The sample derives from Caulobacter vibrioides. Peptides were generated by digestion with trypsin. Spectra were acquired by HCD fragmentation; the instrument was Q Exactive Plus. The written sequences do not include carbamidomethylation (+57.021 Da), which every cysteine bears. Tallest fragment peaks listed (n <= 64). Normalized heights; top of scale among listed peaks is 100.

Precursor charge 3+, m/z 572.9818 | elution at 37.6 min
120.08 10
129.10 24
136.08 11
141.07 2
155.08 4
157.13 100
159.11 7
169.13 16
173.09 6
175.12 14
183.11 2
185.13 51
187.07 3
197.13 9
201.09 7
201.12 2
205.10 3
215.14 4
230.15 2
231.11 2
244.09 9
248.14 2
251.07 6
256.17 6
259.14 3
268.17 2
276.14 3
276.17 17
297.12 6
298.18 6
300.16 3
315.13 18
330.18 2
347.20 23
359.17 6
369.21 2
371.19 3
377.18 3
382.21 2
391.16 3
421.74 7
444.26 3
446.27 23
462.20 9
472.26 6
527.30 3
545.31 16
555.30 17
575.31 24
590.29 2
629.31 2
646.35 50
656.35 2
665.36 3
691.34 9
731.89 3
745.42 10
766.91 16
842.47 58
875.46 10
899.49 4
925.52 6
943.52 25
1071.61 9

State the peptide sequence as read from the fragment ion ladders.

Charge 3+ and m/z 572.9818 put the neutral mass of the precursor at 1715.924 Da.

y fragments, read from the C-terminus, starting with one water and one proton (19.018):
y1 175.12: +156.10 = R
y2 276.17: +101.05 = T
y3 347.20: +71.03 = A
y4 446.27: +99.07 = V
y5 575.31: +129.04 = E
y6 646.35: +71.04 = A
y7 745.42: +99.07 = V
y8 842.47: +97.05 = P
y9 943.52: +101.05 = T
y10 1071.61: +128.09 = K
Whole peptide (MH+) minus the last y ion: 645.32 = a gap of unknown composition

The b ions, taken from the N-terminus, build up from a proton (1.007):
b2 185.13: +184.12 = maybe A + L/I; order not shown
b3 256.17: +71.04 = A
b4 371.19: +115.02 = D
b(n) 875.46: +504.27 = a gap of unknown composition

Given the precursor mass, the b ion at 371.19 and the y ion at 1071.61 break bonds that are 275.14 apart: maybe F + Q, or K + M(+15.99); order not shown

What the steps support is [184.12 Da]AD[275.14 Da]KTPVAEVATR; they leave the rest open.

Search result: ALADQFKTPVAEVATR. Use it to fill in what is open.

AL accounts for the 184.12 gap (calc. 184.121).
QF accounts for the 275.14 gap (calc. 275.127).
Total: 1715.921 Da calculated, 1715.924 Da from the precursor.

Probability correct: 99%
Fragment assignments: [(120.08, "imm(F)"), (155.08, "internal-AT-18"), (157.13, "a2"), (169.13, "internal-PV-28"), (173.09, "internal-AT"), (175.12, "y1"), (185.13, "b2"), (187.07, "internal-AD"), (197.13, "internal-PV"), (201.09, "internal-AE"), (230.15, "internal-KT"), (244.09, "internal-DQ"), (248.14, "internal-QF-28"), (256.17, "b3"), (259.14, "y2-17"), (268.17, "internal-PVA"), (276.14, "internal-QF"), (276.17, "y2"), (298.18, "internal-TPV"), (300.16, "internal-LAD"), (315.13, "internal-ADQ"), (330.18, "y3-17"), (347.20, "y3"), (369.21, "internal-TPVA"), (371.19, "b4"), (391.16, "internal-DQF"), (421.74, "y8(2+)"), (446.27, "y4"), (462.20, "internal-ADQF"), (472.26, "y9(2+)"), (575.31, "y5"), (646.35, "y6"), (665.36, "y12-17(2+)"), (745.42, "y7"), (766.91, "y14(2+)"), (842.47, "y8"), (875.46, "b8"), (925.52, "y9-18"), (943.52, "y9"), (1071.61, "y10")]